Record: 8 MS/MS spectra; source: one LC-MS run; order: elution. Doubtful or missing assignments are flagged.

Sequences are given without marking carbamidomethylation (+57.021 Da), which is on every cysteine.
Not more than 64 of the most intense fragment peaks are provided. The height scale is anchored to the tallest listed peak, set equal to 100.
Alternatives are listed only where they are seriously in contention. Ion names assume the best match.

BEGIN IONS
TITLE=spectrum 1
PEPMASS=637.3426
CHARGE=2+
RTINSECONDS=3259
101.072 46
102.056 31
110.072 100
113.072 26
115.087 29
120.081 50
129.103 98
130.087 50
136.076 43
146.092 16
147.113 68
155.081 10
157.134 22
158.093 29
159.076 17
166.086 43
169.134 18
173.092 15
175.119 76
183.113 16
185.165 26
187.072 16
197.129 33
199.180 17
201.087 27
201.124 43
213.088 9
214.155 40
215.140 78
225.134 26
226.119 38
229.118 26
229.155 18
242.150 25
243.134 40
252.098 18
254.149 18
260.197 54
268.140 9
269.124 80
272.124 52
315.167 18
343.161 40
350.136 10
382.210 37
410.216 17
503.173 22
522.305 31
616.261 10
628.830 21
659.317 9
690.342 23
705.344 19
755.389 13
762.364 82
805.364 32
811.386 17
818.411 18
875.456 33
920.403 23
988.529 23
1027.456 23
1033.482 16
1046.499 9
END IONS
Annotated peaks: 129.103 (y1-H2O), 762.364 (y8), 269.124 (b2-NH3), 147.113 (y1), 260.197 (y2), 130.087 (y1-NH3), 382.210 (b3-NH3), 875.456 (y9), 102.056 (a1), 988.529 (y10), 628.830 (prec-NH3^2+), 705.344 (y7), 315.167 (internal-IGGS), 268.140 (b2-H2O)
Peptide call: Q(+0.98)RIIGGSDADIK (70%) or QR(+0.98)IIGGSDADIK (25%)
The site of the modification is ambiguous.
Protein: Complement C1s subcomponent (C1S, P09871)

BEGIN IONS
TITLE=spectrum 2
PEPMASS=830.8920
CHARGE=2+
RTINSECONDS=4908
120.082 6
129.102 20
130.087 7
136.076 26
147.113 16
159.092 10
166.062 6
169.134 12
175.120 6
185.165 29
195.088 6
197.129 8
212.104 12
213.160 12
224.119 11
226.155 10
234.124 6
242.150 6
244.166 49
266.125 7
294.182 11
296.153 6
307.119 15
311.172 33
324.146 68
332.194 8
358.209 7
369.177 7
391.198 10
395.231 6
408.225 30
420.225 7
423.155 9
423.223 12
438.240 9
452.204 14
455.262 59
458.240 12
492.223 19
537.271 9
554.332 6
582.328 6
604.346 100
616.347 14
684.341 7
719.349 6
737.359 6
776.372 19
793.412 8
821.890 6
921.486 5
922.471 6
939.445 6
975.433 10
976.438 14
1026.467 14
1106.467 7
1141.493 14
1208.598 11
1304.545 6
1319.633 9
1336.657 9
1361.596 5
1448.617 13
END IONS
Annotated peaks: 324.146 (b2), 455.262 (y4), 244.166 (y2), 311.172 (internal-VPN), 408.225 (internal-VPNP), 136.076 (imm(Y)), 129.102 (y1-H2O), 147.113 (y1), 452.204 (b3), 1208.598 (y11), 159.092 (imm(W)), 226.155 (y2-H2O), 1319.633 (y12-NH3), 438.240 (y4-NH3), 1336.657 (y12), 1106.467 (b9), 130.087 (y1-NH3), 358.209 (y3), 737.359 (y13^2+), 296.153 (a2), 120.082 (imm(F)), 554.332 (y5), 821.890 (prec-NH3^2+), 921.486 (y8)
Peptide call: WHQTADFGYVPNPK at M+1 (90%)
Matched intensity: 47% | Protein: Sialate O-acetylesterase (SIAE, Q9HAT2)

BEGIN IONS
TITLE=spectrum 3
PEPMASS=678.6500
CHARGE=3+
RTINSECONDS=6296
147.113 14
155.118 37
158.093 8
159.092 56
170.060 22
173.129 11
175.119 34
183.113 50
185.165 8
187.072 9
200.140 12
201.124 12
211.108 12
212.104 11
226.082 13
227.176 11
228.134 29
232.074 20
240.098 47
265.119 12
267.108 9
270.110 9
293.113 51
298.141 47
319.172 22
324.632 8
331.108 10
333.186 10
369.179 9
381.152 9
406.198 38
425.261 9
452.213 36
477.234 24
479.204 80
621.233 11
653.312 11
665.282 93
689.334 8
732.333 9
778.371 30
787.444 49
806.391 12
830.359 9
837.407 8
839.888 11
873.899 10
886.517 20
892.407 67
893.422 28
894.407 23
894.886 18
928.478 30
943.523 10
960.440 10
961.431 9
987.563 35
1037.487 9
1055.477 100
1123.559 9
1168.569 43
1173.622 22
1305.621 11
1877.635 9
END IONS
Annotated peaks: 1055.477 (y8), 665.282 (y5), 479.204 (y4), 892.407 (y7), 159.092 (imm(W)), 1168.569 (y9), 175.119 (y1), 778.371 (y6), 228.134 (b2), 894.407 (y14-H2O^2+), 319.172 (y3), 894.886 (y14-NH3^2+), 200.140 (a2), 211.108 (b2-NH3), 1305.621 (y10), 653.312 (y10^2+), 960.440 (y15^2+), 267.108 (internal-EH), 381.152 (internal-NEH), 961.431 (b8-NH3), 324.632 (y5-NH3^2+), 158.093 (y1-NH3)
Peptide call: LNQENEHIYNLWCSGR at M+1 (90%)
Matched intensity: 46% | Protein: PAT complex subunit CCDC47 (CCDC47, Q96A33)

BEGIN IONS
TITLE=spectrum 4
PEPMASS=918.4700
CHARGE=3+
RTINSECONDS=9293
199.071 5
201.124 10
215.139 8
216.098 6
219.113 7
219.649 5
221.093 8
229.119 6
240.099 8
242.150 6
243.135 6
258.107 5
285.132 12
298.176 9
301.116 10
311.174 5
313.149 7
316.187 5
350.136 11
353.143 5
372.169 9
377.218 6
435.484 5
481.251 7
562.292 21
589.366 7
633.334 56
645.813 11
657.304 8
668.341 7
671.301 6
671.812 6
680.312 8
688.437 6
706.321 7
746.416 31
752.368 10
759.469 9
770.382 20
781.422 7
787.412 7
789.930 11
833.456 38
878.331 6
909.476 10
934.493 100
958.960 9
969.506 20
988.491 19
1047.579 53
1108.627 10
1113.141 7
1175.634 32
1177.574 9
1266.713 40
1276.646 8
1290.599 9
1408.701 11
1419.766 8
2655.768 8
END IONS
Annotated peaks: 934.493 (y9), 633.334 (y6), 1047.579 (y10), 833.456 (y8), 1175.634 (y11), 746.416 (y7), 562.292 (y5), 770.382 (b7), 988.491 (b9), 645.813 (b12^2+), 752.368 (b7-H2O), 909.476 (y18-H2O^2+), 201.124 (internal-SL), 1290.599 (b12), 215.139 (internal-TI), 657.304 (b6), 680.312 (b13-H2O^2+), 219.113 (b2), 216.098 (internal-NT), 377.218 (y3), 242.150 (internal-LQ)
Peptide call: FAAEHTIFASNTSSLQITSIANATTR at M+1 (90%)
Matched intensity: 58% | Protein: Hydroxyacyl-coenzyme A dehydrogenase, mitochondrial (HADH, Q16836)

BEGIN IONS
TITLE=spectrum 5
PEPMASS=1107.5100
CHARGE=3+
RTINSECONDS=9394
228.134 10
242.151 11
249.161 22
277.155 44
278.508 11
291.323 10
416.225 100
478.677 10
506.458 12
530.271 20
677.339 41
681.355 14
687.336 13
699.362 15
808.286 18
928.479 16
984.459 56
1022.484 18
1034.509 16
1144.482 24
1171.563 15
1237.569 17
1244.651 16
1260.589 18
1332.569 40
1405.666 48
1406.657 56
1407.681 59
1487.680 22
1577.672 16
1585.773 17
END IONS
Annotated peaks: 416.225 (y4), 984.459 (y9), 277.155 (b2), 677.339 (y6), 1332.569 (y12), 1144.482 (y10), 249.161 (a2), 530.271 (y5), 1577.672 (y15), 228.134 (internal-IN)
Peptide call: IYVDAVINHMSGNAVSAGTSSTCGSYFNPGSR at M+1 (45%) or IYVDAVINHMSGN(+0.98)AVSAGTSSTCGSYFNPGSR (20%) or IYVDAVIN(+0.98)HMSGNAVSAGTSSTCGSYFNPGSR (20%)
Protein: Alpha-amylase 2B (AMY2B, P19961)

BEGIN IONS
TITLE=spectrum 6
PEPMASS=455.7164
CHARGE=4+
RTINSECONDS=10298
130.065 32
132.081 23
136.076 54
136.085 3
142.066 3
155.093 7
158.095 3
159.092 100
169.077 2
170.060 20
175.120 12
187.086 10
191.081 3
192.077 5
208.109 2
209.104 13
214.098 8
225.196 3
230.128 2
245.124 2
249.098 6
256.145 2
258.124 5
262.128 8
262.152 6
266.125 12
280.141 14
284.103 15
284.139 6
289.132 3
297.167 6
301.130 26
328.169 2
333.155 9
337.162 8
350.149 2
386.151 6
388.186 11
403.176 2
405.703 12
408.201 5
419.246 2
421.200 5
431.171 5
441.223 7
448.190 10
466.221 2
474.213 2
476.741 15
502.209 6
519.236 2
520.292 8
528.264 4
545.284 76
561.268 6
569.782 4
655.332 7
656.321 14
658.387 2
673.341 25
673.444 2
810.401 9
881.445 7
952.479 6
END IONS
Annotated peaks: 159.092 (imm(W)), 545.284 (y4), 136.076 (imm(Y)), 301.130 (b2), 673.341 (y5), 284.103 (b2-NH3), 476.741 (y8^2+), 280.141 (internal-AAH), 656.321 (y5-NH3), 209.104 (internal-AH), 405.703 (y6^2+), 175.120 (y1), 266.125 (internal-HQ), 810.401 (y6), 333.155 (internal-NFA), 337.162 (internal-AHQ), 655.332 (y5-H2O), 881.445 (y7), 441.223 (y7^2+), 262.152 (y2), 952.479 (y8), 561.268 (y9-NH3^2+), 502.209 (b4-NH3), 284.139 (internal-PW), 431.171 (b3-NH3), 258.124 (internal-WA), 408.201 (internal-AAHQ), 528.264 (y4-NH3), 569.782 (y9^2+), 158.095 (y1-NH3), 328.169 (y5-H2O^2+), 230.128 (internal-WA-CO), 519.236 (b4), 466.221 (internal-WAAH), 245.124 (y2-NH3), 350.149 (internal-YW), 256.145 (internal-PW-CO)
Peptide call: WNFAYWAAHQPWSR (99%)
Matched intensity: 73% | Protein: Bone marrow proteoglycan (PRG2, P13727)

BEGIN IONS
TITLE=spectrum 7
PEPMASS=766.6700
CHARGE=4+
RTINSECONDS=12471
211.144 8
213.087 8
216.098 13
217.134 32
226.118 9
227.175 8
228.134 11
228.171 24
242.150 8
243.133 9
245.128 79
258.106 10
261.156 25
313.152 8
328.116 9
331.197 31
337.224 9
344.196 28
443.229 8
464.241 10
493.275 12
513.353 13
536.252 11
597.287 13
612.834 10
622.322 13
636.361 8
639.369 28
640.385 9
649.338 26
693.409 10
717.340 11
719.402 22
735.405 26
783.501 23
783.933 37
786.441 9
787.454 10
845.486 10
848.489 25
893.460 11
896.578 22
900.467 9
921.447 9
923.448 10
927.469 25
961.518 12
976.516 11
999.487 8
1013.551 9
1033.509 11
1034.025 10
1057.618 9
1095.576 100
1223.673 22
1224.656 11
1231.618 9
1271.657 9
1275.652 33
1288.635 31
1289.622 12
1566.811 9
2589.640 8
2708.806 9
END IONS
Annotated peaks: 1095.576 (y10), 783.933 (y14^2+), 331.197 (y3), 344.196 (internal-PFV), 735.405 (y13^2+), 649.338 (b5), 927.469 (y8), 1223.673 (y11), 597.287 (internal-PIEQE), 961.518 (y17^2+), 976.516 (b17-NH3^2+), 717.340 (y6), 536.252 (internal-KEFM), 464.241 (y8^2+), 900.467 (b8), 640.385 (internal-PFVKPA), 1013.551 (b9), 1271.657 (b11)
Peptide call: LKEFMPPGLQ(+0.98)ELIPFVKPAPIEQEPSK (55%) or LKEFMPPGLQELIPFVKPAPIEQEPSK at M+1 (35%)
Deamidation and a 13C precursor both add about 1 Da.
Protein: Serine--tRNA ligase, cytoplasmic (SARS1, P49591)

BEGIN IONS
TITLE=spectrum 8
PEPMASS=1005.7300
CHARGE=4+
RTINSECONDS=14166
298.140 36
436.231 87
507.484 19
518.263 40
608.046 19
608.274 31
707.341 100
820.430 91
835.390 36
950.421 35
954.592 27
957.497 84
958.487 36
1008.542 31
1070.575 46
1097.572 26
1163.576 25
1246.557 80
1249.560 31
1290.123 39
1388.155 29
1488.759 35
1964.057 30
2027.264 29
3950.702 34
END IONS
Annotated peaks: 707.341 (y6), 820.430 (y7), 436.231 (y3), 957.497 (y8), 1246.557 (b10), 1070.575 (y9), 518.263 (internal-PPPPE), 1290.123 (y22^2+), 835.390 (b6), 298.140 (internal-PEA), 608.274 (y5)
Peptide call: FLEWMQNPEAPPPPEPTWEEQQTSVLHLVGDNFR at M+1 (60%) or FLEWMQN(+0.98)PEAPPPPEPTWEEQQTSVLHLVGDNFR (20%) or FLEWMQNPEAPPPPEPTWEEQQ(+0.98)TSVLHLVGDNFR (5%) or FLEWMQNPEAPPPPEPTWEEQ(+0.98)QTSVLHLVGDNFR (5%)
Protein: Protein disulfide-isomerase A5 (PDIA5, Q14554)

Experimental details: Taxonomy: Homo sapiens. The sample: material: colon mucosa biopsy (sigmoid); clinical group: ulcerative colitis (non-inflamed tissue); method: nanoLC C18, Q Exactive Plus, positive DDA, label-free. Cleaved with trypsin. These are HCD spectra.